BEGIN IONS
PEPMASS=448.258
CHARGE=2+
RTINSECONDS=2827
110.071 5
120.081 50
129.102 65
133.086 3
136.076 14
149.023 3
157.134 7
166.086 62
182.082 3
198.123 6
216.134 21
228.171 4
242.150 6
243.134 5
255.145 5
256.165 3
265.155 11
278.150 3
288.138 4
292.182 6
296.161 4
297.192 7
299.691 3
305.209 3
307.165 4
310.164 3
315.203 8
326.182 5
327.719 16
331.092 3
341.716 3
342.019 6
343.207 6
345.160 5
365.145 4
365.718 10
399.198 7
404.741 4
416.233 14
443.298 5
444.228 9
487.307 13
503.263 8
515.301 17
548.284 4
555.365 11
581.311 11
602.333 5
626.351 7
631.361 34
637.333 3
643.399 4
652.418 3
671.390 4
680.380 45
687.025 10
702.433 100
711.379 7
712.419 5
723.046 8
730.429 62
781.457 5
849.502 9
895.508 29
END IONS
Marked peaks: 166.086 is y1 +F; 265.155 is y2 +V; 581.311 is y5 +KGM; 680.380 is y6 +V; 404.741 is y7 2+ +K; 216.134 is b2 +SK; 315.203 is b3 +V; 443.298 is b4 +K; 631.361 is b6 +GM; 730.429 is b7 +V; 365.718 is b7 2+; 198.123 is b2-H2O; 297.192 is b3-H2O; 242.150 is b5-NH3 2+; 712.419 is b7-H2O; 702.433 is a7; 895.508 is p; 228.171 is internal KV; 288.138 is internal GMV; 416.233 is internal VKGM; 120.081 is immonium F
Assignment: SKVKGMVF
Reliability: very strong, 99%
Next best: none close
Modified residues: none
Elemental formula: C41H70N10O10S
Intensity explained: 61%
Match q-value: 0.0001
Protein match: Nucleolar RNA helicase 2 (DDX21, Q9NR30)
Position in protein: 667-674
Protein's organism: Homo sapiens
Measured neutral mass: 894.501 Da

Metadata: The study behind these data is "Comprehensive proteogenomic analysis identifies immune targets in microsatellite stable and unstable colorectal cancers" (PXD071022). Species sampled: Homo sapiens. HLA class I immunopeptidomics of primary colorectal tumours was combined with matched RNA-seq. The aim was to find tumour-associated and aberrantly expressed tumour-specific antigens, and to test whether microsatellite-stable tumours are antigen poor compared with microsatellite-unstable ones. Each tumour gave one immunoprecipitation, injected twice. No protease digestion was performed before the peptides were measured. The data come from Orbitrap Ascend.